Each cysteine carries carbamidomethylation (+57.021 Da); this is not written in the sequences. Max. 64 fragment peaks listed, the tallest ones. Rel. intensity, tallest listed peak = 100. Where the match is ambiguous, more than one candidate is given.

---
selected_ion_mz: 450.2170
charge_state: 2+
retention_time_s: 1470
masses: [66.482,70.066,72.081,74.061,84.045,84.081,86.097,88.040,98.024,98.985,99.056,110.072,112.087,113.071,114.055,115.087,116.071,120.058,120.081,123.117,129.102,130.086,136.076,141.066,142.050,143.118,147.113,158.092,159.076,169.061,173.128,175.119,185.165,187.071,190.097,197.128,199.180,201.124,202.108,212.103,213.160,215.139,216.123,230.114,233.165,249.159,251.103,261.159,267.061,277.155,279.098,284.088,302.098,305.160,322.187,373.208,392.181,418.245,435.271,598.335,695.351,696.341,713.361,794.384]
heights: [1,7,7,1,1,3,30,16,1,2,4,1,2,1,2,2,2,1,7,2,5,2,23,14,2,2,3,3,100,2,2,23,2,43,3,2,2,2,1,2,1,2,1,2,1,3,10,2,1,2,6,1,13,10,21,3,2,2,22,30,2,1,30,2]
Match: DADYIFR
P(correct): 99%
Other contenders: none found
Modifications: none | Molecular formula: C41H58N10O13 | Monoisotopic mass: 898.4185 Da | Precursor error: +1.1 ppm | Intensity explained: 81% | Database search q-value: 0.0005 | Protein's organism: Acetivibrio thermocellus | Order not fixed by the main ion series: D1-A2
Fragment assignments: {"86.097": "Imm-L/I", "88.040": "a1", "112.087": "Imm-R-NH3", "120.081": "Imm-F", "136.076": "Imm-Y", "158.092": "y1-NH3", "159.076": "a2", "169.061": "b2-H2O", "175.119": "y1", "187.071": "b2", "233.165": "internal-IF-CO", "249.159": "internal-YI-CO", "251.103": "internal-DY-CO", "261.159": "internal-IF", "277.155": "internal-YI", "279.098": "internal-DY", "284.088": "b3-H2O", "302.098": "b3", "305.160": "y2-NH3", "322.187": "y2", "392.181": "internal-DYI", "418.245": "y3-NH3", "435.271": "y3", "598.335": "y4", "695.351": "y5-H2O", "696.341": "y5-NH3", "713.361": "y5"}

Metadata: Recorded for this sample: organism: SEM1b microbial consortium (Ruminiclostridium thermocellum, Coprothermobacter proteolyticus, Methanothermobacter thermautotrophicus and others); material: cells from culture; medium: spruce cellulose medium; time: 13 h. Proteins were digested with trypsin. Instrument: Q Exactive, HCD.